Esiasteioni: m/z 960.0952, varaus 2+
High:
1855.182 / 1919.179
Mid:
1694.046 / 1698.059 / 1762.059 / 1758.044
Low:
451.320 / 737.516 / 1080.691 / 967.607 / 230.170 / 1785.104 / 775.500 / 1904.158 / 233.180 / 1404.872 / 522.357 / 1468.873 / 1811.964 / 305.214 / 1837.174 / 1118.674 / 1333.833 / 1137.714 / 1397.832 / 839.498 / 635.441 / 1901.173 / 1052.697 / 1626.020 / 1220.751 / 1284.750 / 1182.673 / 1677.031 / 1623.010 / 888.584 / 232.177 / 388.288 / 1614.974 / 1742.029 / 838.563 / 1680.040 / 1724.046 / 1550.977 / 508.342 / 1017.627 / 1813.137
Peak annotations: y1 (451.320), y2 (522.357), y3 (635.441), y5 (839.498), y8 (1182.673), b1 (737.516), b2 (838.563), b3 (967.607), b4 (1080.691), b5 (1137.714), b6 (1284.750), b7 (1397.832), b8 (1468.873), y5-64 (775.500), y6-64 (888.584), y7-64 (1017.627), y8-64 (1118.674), b6-64 (1220.751), b7-64 (1333.833), b8-64 (1404.872), a4 (1052.697), parent (1919.179), whole tag (305.214)
Candidate sequences:
1) [TMTpro]-K[TMTpro]TEIGM[Oxidation]LAK[TMTpro] - 0.90
PTMs: a TMTpro tag on the N-terminus, a TMTpro tag on K1, oxidation on M6 and a TMTpro tag on K9
Molecular formula: C67[13C]21H154N14[15N]6O23S
Calculated mass: 1918.1743 Da
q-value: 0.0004
Source protein: GTP:AMP phosphotransferase AK3, mitochondrial (AK3, A0A9F2R087)
Residues: 49-57
Residues whose order the peaks leave open: none

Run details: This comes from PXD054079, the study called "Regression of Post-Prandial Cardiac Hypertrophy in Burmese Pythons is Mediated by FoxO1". Source species: Python bivittatus. Conditions of this sample: material: heart ventricle tissue; mixed: pooled feeding timepoints (TMT multiplex). Peptides were generated by digestion with trypsin. Analysis was carried out on Q Exactive HF-X. Processing: isotope clusters collapsed and converted to charge 1; other peaks left as measured.